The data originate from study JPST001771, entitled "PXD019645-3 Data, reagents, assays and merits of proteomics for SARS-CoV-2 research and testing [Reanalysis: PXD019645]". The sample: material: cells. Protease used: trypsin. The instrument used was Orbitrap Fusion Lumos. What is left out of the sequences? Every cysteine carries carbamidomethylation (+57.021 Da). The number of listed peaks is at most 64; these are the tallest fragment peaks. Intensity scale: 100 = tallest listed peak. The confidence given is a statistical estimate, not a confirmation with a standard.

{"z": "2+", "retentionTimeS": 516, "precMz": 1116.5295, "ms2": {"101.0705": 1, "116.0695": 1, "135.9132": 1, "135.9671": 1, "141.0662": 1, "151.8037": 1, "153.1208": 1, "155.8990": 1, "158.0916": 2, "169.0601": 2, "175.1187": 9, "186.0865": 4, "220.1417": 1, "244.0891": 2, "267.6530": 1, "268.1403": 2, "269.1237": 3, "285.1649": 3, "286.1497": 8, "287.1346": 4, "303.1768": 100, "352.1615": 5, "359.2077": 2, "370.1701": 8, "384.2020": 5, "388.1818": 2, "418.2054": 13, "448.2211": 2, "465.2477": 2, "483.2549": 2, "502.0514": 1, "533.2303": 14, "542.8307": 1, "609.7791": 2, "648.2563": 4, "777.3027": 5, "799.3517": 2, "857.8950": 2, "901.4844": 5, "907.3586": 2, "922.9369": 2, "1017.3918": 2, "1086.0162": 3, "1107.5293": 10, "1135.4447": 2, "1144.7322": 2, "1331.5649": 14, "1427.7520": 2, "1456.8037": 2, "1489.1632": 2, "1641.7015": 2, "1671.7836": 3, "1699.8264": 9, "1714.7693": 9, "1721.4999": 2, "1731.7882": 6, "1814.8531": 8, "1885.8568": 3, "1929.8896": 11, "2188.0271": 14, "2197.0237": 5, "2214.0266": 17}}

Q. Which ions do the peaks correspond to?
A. 175.12 -> y1, 303.18 -> y2, 418.21 -> y3, 533.23 -> y4, 648.26 -> y5, 777.30 -> y6, 1135.44 -> y9, 1331.56 -> y11, 1731.79 -> y14, 922.94 -> y15(2+), 186.09 -> b2, 287.13 -> b3, 388.18 -> b4, 901.48 -> b8, 1699.83 -> b15, 1814.85 -> b16, 1929.89 -> b17, 285.16 -> y2-18, 286.15 -> y2-17, 1714.77 -> y14-17, 169.06 -> b2-17, 269.12 -> b3-18, 370.17 -> b4-18, 483.25 -> b5-18, 158.09 -> a2, 1107.53 -> prec-18(2+), 101.07 -> Imm-Q

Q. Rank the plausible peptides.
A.
1. GQTTLPFRPVTQEEDDDQR (confidence 99%)

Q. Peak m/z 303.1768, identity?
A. The ion observed at m/z 303.1768 is y2. It represents the last 2 residues (QR), charge 1+.

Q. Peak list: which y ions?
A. y1, y2, y3, y4, y5, y6, y9, y11, y14 and y15.

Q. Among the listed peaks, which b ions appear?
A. b2, b3, b4, b8, b15, b16 and b17.